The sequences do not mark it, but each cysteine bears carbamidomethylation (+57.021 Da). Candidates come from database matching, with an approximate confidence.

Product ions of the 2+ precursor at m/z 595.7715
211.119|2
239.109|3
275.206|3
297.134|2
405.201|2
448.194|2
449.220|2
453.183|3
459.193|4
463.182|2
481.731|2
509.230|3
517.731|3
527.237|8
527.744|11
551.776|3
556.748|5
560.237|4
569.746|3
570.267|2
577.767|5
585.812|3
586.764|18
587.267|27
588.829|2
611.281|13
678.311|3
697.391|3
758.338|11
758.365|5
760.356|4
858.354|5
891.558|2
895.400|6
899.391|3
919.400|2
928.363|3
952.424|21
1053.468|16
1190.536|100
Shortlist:
1. HTGHFYDSAR (prob. 99%)
Modifications: none | Molecular formula: C52H71N17O16 | Matched intensity: 45% | Protein match: Trimethylamine monooxygenase (CCNA_00813, A0A0H3C5L9) | Organism: Caulobacter vibrioides | Neutral mass: 1189.528 Da | Order taken from the database: Y6-D7, S8-R10
Labelled peaks:
611.28 y5
758.34 y6
895.40 y7
952.42 y8
1053.47 y9
527.24 y9^2
239.11 b2
858.35 b7
297.13 y5-18^2
211.12 a2
586.76 p-18^2
587.27 p-17^2
448.19 HFY internal
527.74 y9^2 13C

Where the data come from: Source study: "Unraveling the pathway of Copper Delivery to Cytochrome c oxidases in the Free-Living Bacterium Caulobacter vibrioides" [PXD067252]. The sample was sourced from Caulobacter vibrioides NA1000. Proteins were cut into peptides with trypsin. Spectrometer: timsTOF Pro.